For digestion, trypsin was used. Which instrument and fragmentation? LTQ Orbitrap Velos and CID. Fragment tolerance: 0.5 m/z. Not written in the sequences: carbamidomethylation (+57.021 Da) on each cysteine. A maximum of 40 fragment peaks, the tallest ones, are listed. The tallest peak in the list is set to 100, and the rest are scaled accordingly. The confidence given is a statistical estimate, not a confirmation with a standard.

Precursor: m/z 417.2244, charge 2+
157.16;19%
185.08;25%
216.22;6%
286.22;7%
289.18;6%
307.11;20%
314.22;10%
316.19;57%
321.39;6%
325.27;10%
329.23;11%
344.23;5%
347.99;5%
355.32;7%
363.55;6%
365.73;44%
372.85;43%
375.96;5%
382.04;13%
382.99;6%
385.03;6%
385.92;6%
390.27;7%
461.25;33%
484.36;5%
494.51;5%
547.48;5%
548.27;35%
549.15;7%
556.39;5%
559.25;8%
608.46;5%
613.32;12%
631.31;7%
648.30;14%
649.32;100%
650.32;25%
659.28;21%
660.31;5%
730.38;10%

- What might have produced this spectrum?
  ALTSFER(+10) - very strong, 99%

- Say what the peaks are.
  157.16 = a2; 185.08 = y1 or b2; 286.22 = b3; 314.22 = y2; 316.19 = y5-H2O²⁺; 325.27 = y5²⁺; 355.32 = b4-H2O; 372.85 = y6-H2O²⁺; 382.04 = y6²⁺; 461.25 = y3; 548.27 = y4; 549.15 = y4+i; 649.32 = y5; 650.32 = y5+i

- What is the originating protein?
  Trifunctional enzyme subunit alpha, mitochondrial (HADHA, P40939), residues 416 to 422.

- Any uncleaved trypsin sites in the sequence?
  Zero missed sites.